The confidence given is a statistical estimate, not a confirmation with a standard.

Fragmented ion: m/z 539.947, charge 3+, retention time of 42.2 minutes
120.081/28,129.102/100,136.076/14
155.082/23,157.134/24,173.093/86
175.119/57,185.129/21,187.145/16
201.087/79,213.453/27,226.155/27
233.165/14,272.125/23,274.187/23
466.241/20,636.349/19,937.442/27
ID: AEALAPKGEDGIGAYR (strong, 90%)
Mods: none
Matched intensity: 63%
Cleavages seen: 6 of 15
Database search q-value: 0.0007
Precursor neutral mass: 1616.819 Da
Order not shown by the fragments: A1-E2, L4-K7, G8-D10, G11-I12, G13-Y15
Fragment matches: 136.076 -> imm. Y, 157.134 -> int. AL-CO, 173.093 -> a2+, 175.119 -> y1+, 185.129 -> int. AL, 201.087 -> b2+, 226.155 -> int. PK, 272.125 -> b3+, 466.241 -> y4+, 636.349 -> y6+, 937.442 -> y9+

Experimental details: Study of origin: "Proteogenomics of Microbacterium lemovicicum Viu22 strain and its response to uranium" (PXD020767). The sample analysed here came from Microbacterium sp. LEw-1055. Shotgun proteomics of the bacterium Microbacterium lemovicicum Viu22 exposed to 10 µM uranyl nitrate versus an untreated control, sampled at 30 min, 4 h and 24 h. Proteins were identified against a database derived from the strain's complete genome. The sample: strain: Viu22. Protein cleavage by trypsin. The mass spectrometer used for acquisition was Q Exactive HF.